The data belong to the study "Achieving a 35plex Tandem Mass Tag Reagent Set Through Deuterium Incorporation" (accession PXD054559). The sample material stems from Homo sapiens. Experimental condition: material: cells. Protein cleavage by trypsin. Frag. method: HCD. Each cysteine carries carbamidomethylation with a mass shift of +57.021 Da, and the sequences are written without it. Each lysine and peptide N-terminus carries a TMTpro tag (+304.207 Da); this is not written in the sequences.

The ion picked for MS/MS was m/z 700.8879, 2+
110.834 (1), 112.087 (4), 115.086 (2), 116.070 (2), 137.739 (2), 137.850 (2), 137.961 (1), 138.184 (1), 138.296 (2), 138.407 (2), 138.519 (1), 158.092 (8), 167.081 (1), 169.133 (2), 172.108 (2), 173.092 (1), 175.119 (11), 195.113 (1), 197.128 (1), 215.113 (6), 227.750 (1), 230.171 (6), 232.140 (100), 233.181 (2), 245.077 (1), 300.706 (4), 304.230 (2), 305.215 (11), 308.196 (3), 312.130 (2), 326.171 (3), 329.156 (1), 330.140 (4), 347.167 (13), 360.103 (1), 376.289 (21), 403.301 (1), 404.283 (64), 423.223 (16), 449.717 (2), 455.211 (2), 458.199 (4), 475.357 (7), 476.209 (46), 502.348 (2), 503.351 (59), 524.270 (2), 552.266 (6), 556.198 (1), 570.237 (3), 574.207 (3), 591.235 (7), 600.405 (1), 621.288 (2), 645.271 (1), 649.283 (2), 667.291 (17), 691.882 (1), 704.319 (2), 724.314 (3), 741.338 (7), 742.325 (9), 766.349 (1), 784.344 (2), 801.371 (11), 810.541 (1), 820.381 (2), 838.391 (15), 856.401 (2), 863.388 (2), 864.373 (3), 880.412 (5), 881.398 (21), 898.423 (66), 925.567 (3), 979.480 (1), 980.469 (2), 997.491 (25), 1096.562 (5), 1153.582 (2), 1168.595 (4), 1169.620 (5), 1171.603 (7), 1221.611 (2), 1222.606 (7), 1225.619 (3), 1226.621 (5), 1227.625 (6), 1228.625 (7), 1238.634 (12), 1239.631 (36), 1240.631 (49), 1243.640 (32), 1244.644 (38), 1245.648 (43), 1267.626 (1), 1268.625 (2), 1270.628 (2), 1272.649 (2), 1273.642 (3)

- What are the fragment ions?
  175.12: y1; 232.14: y2; 347.17: y3; 476.21: y4; 591.24: y5; 704.32: y6; 801.37: y7; 898.42: y8; 449.72: y8 2+; 997.49: y9; 404.28: b1; 503.35: b2; 600.41: b3; 810.54: b5; 925.57: b6; 158.09: y1-NH3; 215.11: y2-NH3; 329.16: y3-H2O; 330.14: y3-NH3; 458.20: y4-H2O; 574.21: y5-NH3; 784.34: y7-NH3; 880.41: y8-H2O; 881.40: y8-NH3; 979.48: y9-H2O; 980.47: y9-NH3; 376.29: a1; 475.36: a2; 691.88: precursor-H2O 2+; 169.13: int(VP-CO); 195.11: int(PP); 197.13: int(VP); 245.08: int(DE); 308.20: int(PPL); 326.17: int(PLD); 360.10: int(DED); 423.22: int(PPLD); 455.21: int(PLDE); 552.27: int(PPLDE); 570.24: int(PLDED); 667.29: int(PPLDED); 112.09: imm R-NH3; 305.22: intact tag

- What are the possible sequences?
  1) VVPPLDEDGR [very strong, 99%]